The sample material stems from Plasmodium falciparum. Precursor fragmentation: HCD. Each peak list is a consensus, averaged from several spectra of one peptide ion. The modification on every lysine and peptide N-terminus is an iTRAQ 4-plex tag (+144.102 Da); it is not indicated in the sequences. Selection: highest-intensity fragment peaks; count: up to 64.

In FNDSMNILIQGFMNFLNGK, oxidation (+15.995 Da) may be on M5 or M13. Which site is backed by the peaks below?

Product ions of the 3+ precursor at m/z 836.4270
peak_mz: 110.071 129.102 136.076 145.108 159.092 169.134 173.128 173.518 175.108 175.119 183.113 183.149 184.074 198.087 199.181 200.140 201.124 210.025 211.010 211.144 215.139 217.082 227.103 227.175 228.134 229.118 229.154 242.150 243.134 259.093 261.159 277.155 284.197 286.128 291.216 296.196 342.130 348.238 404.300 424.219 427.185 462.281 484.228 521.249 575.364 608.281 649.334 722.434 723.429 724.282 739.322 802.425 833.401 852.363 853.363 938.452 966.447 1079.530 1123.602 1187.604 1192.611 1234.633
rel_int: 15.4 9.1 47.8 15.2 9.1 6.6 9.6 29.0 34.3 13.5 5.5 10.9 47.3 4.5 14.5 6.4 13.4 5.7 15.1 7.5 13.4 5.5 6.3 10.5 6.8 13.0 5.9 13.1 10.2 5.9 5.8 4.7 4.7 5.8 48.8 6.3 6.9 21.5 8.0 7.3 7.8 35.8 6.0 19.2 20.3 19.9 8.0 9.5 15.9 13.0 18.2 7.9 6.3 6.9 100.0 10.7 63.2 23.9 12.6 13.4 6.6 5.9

Assigned site M13: FNDSMNILIQGFM(ox)NFLNGK. The site that agrees with b_6 at 853.363, b_7 at 966.447 and b_8 at 1079.530 is M13 and not M5.

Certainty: 99%
Peaks accounted for: 145.108 tag ion | 199.181 IL-CO internal | 200.140 NI-CO internal | 227.175 IL internal | 228.134 NI internal | 242.150 IQ internal | 261.159 FL internal | 291.216 y_1 | 348.238 y_2 | 462.281 y_3 | 521.249 b_3 | 575.364 y_4 | 608.281 b_4 | 722.434 y_5 | 739.322 b_5 | 853.363 b_6 | 938.452 a_7 | 966.447 b_7 | 1079.530 b_8 | 1123.602 y_9-CH4SO | 1187.604 y_9 | 1192.611 b_9